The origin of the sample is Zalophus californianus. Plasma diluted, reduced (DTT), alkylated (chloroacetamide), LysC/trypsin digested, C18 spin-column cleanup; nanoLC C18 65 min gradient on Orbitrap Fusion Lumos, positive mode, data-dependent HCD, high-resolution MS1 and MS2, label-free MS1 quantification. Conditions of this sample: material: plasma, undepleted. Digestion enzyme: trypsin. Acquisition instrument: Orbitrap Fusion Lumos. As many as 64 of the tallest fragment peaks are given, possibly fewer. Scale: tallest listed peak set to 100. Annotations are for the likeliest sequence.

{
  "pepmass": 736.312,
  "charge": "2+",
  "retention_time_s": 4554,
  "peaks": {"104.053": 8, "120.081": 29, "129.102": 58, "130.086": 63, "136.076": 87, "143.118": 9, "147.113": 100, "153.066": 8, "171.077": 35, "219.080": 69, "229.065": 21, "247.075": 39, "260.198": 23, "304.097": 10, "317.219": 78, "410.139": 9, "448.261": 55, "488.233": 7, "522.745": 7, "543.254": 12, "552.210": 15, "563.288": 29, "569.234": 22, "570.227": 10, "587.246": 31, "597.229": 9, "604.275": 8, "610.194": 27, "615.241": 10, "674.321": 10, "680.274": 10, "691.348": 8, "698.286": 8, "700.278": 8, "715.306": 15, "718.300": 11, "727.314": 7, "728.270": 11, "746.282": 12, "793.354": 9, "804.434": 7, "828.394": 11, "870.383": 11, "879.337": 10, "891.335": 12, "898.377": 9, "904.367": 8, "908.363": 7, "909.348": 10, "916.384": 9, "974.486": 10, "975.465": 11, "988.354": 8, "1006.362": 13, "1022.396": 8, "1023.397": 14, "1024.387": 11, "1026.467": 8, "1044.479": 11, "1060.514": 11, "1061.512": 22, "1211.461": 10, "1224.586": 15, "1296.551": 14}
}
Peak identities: 147.11: y1 +K, 260.20: y2 +L, 317.22: y3 +G, 448.26: y4 +M, 587.25: y5 +D(+23.96), 715.31: y6 +Q, 828.39: y7 +L, 975.47: y8 +F, 488.23: y8^2, 247.08: b2 +DM, 410.14: b3 +Y, 129.10: y1-18, 130.09: y1-17, 569.23: y5-18, 1044.48: y9-18, 522.75: y9-18^2, 604.28: y10-18^2, 229.07: b2-18, 1006.36: b8-18, 219.08: a2, 727.31: p-18^2, 104.05: imm. M, 120.08: imm. F, 136.08: imm. Y
Possible peptides: {"DMYSFLQDMGLK with an aluminium ion in place of three protons (+23.958 Da) (unlocalised)": "90%"}
Observed mass: 1470.609 Da